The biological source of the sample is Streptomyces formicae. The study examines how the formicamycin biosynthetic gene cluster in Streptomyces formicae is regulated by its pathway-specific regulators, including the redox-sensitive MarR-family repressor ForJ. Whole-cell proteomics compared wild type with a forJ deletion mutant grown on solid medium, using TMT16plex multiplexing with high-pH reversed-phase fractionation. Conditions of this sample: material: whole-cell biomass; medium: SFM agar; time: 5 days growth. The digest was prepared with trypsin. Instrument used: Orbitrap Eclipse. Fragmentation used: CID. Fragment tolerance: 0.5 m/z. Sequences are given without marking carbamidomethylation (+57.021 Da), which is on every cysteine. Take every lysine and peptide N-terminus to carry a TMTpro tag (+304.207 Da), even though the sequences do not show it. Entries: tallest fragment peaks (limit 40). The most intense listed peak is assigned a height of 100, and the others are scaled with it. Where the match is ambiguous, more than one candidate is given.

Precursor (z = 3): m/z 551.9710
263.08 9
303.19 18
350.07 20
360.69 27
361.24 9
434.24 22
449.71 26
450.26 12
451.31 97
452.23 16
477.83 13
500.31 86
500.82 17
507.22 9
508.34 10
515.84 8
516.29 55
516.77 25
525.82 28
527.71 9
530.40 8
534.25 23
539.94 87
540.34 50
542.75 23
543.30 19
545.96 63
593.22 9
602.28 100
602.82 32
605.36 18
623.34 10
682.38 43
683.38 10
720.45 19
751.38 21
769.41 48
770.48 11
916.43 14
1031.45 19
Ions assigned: 451.31 is y1 +K | 623.34 is y3 +AT | 682.38 is b3 +YDV | 769.41 is b4 +S | 916.43 is b5 +F | 1031.45 is b6 +D | 516.29 is b6^2 | 602.28 is b8^2 +AT | 605.36 is y3-H2O | 477.83 is y6-H2O^2 | 751.38 is b4-H2O | 449.71 is b5-H2O^2 | 507.22 is b6-H2O^2 | 542.75 is b7-H2O^2 | 434.24 is y1-NH3 or y5-H2O^2 | 545.96 is parent-H2O^3 | 452.23 is y1+i | 683.38 is b3+i | 770.48 is b4+i
Proposed sequence: YDVSFDATK (99%)
Modifications: only the fixed ones | Theoretical neutral mass: 1652.8907 Da | Mass error: +0.3 ppm | Cleavages seen: 5 of 8 | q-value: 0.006 | Species: Streptomyces formicae | Observed mass: 1652.891 Da